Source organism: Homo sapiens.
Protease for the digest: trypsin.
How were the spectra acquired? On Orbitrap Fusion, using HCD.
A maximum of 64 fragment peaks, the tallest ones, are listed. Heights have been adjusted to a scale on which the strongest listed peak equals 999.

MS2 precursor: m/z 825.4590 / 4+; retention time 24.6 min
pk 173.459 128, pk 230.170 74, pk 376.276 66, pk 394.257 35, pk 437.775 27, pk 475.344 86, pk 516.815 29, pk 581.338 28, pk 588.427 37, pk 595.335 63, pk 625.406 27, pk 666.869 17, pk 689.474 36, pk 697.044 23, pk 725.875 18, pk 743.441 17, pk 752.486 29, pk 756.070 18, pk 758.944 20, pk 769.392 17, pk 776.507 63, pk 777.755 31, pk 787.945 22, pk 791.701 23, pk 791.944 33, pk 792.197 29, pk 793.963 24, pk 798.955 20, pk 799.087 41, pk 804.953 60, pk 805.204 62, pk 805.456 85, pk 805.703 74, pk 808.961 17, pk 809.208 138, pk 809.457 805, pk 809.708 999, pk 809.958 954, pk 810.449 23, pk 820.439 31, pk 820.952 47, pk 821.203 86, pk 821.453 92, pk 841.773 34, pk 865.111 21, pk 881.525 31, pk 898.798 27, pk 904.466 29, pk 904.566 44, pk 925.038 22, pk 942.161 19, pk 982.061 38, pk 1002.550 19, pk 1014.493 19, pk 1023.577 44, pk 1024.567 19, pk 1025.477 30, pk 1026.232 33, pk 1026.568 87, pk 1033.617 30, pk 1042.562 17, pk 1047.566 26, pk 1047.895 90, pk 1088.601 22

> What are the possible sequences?
(+229.16)-AK(+229.16)ESWEM(+15.99)NSEEK(+229.16)LEQSTIVK(+229.16), 0.99

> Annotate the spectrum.
230.170: intact tag
376.276: y1
394.257: b3^2
437.775: b4^2
475.344: y2
588.427: y3
595.335: b6^2
689.474: y4
725.875: b8^2
752.486: y9^2
756.070: b13^3
769.392: b9^2
776.507: y5
799.087: b14^3
809.457: p-CH4SO^4
809.708: p-CH4SO^4 iso1
809.958: p-CH4SO^4 iso2
820.952: p-H2O^4
821.203: p-NH3^4
821.453: p-NH3^4 iso1
841.773: b15^3
881.525: y11^2
904.466: b17^3
904.566: y6
925.038: y12^2
942.161: b18^3
982.061: y13^2
1033.617: y7